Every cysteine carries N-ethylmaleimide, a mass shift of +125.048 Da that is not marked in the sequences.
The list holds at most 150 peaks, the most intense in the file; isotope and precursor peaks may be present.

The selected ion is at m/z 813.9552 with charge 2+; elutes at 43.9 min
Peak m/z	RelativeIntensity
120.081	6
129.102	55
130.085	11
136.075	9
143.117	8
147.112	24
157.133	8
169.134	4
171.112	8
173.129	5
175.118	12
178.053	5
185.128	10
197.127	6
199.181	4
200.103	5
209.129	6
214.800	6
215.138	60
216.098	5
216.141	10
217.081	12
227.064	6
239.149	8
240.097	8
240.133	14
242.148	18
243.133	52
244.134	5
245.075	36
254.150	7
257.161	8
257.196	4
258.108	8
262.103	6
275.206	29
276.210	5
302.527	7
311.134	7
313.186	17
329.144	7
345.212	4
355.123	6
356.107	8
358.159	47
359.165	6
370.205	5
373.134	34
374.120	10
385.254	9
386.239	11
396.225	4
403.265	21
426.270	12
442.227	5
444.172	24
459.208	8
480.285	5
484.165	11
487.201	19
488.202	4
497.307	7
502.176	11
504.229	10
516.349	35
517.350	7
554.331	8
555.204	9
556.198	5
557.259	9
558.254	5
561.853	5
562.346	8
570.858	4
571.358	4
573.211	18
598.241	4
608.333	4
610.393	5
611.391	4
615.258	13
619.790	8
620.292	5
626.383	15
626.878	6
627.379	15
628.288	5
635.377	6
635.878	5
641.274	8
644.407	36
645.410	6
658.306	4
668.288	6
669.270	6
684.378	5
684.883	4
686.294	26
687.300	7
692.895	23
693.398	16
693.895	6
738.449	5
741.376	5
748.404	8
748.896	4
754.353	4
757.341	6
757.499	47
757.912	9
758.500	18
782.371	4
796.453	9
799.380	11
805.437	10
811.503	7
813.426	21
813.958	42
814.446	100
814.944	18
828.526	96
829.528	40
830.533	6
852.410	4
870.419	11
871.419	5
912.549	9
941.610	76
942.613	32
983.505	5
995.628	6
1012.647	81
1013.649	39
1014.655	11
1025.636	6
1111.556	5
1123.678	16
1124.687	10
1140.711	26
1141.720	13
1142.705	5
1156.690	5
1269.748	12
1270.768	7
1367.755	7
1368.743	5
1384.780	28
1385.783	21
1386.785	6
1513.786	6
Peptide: IEDEQALALQLQKK, 99%
Mods: none | Formula: C71H123N19O24 | Calculated mass: 1625.8988 Da | Precursor error: -1.8 ppm | Intensity explained: 73% | Cleavages seen: 12 of 13 | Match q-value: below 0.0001 | Order taken from the database: I1-E2
Peak annotations:
  147.11 y1
  275.21 y2
  403.27 y3
  516.35 y4
  644.41 y5
  828.53 y7
  941.61 y8
  1012.65 y9
  1140.71 y10
  570.86 y10++
  1269.75 y11
  635.38 y11++
  1384.78 y12
  692.90 y12++
  243.13 b2
  358.16 b3
  487.20 b4
  615.26 b5
  686.29 b6
  799.38 b7
  870.42 b8
  983.51 b9
  1111.56 b10
  129.10 y1-H2O
  130.09 y1-NH3
  257.20 y2-H2O
  385.25 y3-H2O
  386.24 y3-NH3
  627.38 y5-NH3
  811.50 y7-NH3
  995.63 y9-NH3
  1123.68 y10-NH3
  562.35 y10-NH3++
  1367.76 y12-NH3
  684.38 y12-NH3++
  748.40 y13-H2O++
  748.90 y13-NH3++
  668.29 b6-H2O
  669.27 b6-NH3
  852.41 b8-H2O
  215.14 a2
  459.21 a4
  658.31 a6
  805.44 prec-NH3++
  813.96 prec++
  157.13 int(AL-CO)
  185.13 int(AL)
  200.10 int(QA)
  217.08 int(ED-CO)
  227.06 int(ED-H2O)
  240.10 int(EQ-H2O)
  242.15 int(LQ)
  245.08 int(ED)
  257.16 int(QK)
  258.11 int(EQ)
  311.13 int(EQA-H2O)
  313.19 int(QAL)
  329.14 int(EQA)
  355.12 int(DEQ-H2O)
  356.11 int(EDE-H2O)
  370.21 int(QLQ)
  373.13 int(DEQ)
  374.12 int(EDE)
  426.27 int(LALQ)
  442.23 int(EQAL)
  444.17 int(DEQA)
  502.18 int(EDEQ)
  216.14 a2 isotope
  244.13 b2 isotope
  276.21 y2 isotope
  359.17 b3 isotope
  488.20 b4 isotope
  517.35 y4 isotope
  571.36 y10++ isotope
  635.88 y11++ isotope
  645.41 y5 isotope
  684.88 y12-NH3++ isotope
  687.30 b6 isotope
  693.40 y12++ isotope
  693.90 y12++ 2nd isotope
  829.53 y7 isotope
  830.53 y7 2nd isotope
  871.42 b8 isotope
  942.61 y8 isotope
  1013.65 y9 isotope
  1014.66 y9 2nd isotope
  1124.69 y10-NH3 isotope
  1141.72 y10 isotope
  1385.78 y12 isotope
  1386.79 y12 2nd isotope

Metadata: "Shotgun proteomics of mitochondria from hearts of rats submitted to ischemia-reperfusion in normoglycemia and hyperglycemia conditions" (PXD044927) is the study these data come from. The sample was obtained from Rattus norvegicus. Recorded for this sample: material: cardiac mitochondria; treatment: ex vivo ischemia-reperfusion; medium: hyperglycemic Krebs-Henseleit buffer. Proteolysis was carried out with trypsin. Analysis was carried out on Q Exactive HF.